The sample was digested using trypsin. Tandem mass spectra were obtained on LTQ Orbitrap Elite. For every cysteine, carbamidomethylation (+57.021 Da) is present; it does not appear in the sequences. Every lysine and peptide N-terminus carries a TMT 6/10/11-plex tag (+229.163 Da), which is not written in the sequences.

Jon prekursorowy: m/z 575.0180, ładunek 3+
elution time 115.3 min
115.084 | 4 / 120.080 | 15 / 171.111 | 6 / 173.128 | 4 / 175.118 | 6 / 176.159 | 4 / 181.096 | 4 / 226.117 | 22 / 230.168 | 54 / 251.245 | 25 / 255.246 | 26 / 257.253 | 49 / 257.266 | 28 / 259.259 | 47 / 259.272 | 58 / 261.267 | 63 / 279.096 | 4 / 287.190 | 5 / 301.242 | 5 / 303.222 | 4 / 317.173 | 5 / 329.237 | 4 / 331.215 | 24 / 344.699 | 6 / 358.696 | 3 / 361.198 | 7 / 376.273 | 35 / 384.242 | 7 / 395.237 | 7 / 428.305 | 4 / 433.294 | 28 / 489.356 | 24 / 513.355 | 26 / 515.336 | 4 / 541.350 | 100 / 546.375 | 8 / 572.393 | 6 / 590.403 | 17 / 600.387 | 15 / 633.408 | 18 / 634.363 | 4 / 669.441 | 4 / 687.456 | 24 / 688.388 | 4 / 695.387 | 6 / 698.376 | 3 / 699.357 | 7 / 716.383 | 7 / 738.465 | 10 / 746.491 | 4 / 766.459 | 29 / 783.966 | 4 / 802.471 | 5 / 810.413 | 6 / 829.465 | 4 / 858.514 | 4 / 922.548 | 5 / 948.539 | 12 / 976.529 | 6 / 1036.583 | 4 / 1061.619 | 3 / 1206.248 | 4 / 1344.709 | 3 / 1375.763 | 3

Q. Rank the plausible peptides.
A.
* TPLPQVGNPTLK [very high]

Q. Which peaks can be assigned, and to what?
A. 230.168 -> intact tag | 287.190 -> y3-NH3++ | 303.222 -> a1 | 331.215 -> b1 | 376.273 -> y1 | 489.356 -> y2 | 513.355 -> a3 | 541.350 -> b3 | 572.393 -> y3-H2O | 590.403 -> y3 | 669.441 -> y4-H2O | 687.456 -> y4 | 738.465 -> a5 | 766.459 -> b5 | 858.514 -> y6 | 922.548 -> b7 | 1036.583 -> b8

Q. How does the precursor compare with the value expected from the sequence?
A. The deviation from the calculated m/z of 575.0221 is -7.2 ppm.

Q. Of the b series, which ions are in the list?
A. b1, b3, b5, b7 and b8.

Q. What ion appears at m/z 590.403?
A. m/z 590.403 represents y3, namely the last 3 residues (TLK), charge 1+.

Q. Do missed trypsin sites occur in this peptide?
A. Missed sites: 0.